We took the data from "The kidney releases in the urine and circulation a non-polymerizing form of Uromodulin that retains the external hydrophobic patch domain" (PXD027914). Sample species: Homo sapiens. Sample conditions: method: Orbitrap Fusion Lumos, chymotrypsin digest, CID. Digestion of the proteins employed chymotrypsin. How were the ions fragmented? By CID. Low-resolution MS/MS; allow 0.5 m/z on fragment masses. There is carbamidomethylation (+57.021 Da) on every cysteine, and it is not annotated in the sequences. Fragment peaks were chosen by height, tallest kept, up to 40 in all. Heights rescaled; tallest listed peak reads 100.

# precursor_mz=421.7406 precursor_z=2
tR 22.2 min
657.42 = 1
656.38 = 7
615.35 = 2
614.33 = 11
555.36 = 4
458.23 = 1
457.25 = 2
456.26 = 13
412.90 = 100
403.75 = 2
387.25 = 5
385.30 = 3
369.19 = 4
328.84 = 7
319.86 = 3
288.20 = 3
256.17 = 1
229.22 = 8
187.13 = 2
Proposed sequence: GETVARPL (confidence 0.99)
Mods: none
Chemical formula: C36H63N11O12
Precursor error: +1.0 ppm
Explained intensity: 99%
Bonds covered: 5 of 7
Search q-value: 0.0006
Precursor neutral mass: 841.467 Da
Peptide ends: one end was not made by the enzyme
Residues the ladder does not order: G1-E2, P7-L8
Fragment ions:
229.22: y2
385.30: y3
456.26: y4
555.36: y5
656.38: y6
328.84: y6^2+
187.13: b2
288.20: b3
387.25: b4
458.23: b5
614.33: b6
319.86: y6-H2O^2+
369.19: b4-H2O
412.90: parent-H2O^2+
457.25: y4 13C
615.35: b6 13C
657.42: y6 13C